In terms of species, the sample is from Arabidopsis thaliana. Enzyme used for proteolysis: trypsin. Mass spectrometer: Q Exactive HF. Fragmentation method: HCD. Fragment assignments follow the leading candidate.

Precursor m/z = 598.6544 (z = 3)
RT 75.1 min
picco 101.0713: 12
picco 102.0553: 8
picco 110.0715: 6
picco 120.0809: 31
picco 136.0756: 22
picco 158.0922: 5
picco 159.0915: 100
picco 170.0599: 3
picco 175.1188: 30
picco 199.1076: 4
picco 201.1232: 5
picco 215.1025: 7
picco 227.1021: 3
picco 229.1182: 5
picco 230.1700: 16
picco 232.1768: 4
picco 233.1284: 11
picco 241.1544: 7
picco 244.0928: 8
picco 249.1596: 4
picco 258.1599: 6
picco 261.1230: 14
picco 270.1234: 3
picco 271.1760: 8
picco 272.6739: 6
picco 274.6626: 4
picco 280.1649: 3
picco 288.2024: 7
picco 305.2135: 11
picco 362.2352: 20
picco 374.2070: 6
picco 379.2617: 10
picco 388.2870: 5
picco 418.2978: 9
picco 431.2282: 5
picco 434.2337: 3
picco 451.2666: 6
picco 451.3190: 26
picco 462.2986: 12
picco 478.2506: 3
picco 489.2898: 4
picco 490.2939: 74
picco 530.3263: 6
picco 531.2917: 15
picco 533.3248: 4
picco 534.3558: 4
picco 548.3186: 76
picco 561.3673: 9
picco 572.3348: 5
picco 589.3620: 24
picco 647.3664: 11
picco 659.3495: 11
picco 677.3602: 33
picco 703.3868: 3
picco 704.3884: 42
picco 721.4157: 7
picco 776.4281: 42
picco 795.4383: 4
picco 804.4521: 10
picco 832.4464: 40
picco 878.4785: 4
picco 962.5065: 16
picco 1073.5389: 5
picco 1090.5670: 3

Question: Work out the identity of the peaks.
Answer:
* 175.1188 = y1
* 288.2024 = y2
* 451.2666 = y3
* 548.3186 = y4
* 274.6626 = y4²⁺
* 677.3602 = y5
* 776.4281 = y6
* 962.5065 = y7
* 1090.5670 = y8
* 362.2352 = b1
* 490.2939 = b2
* 589.3620 = b3
* 704.3884 = b4
* 832.4464 = b5
* 158.0922 = y1-NH3
* 271.1760 = y2-NH3
* 531.2917 = y4-NH3
* 659.3495 = y5-H2O
* 1073.5389 = y8-NH3
* 572.3348 = b3-NH3
* 462.2986 = a2
* 561.3673 = a3
* 804.4521 = a5
* 199.1076 = EP-CO internal
* 201.1232 = VE-CO internal
* 215.1025 = VD internal
* 227.1021 = EP internal
* 229.1182 = VE internal
* 233.1284 = PY-CO internal
* 244.0928 = DQ internal
* 261.1230 = PY internal
* 374.2070 = PYL internal
* 101.0713 = imm(Q)
* 102.0553 = imm(E)
* 136.0756 = imm(Y)
* 159.0915 = imm(W)
* 305.2135 = cleaved tag

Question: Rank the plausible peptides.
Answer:
* [TMTpro]-GQVDQWVEPYLR [0.99]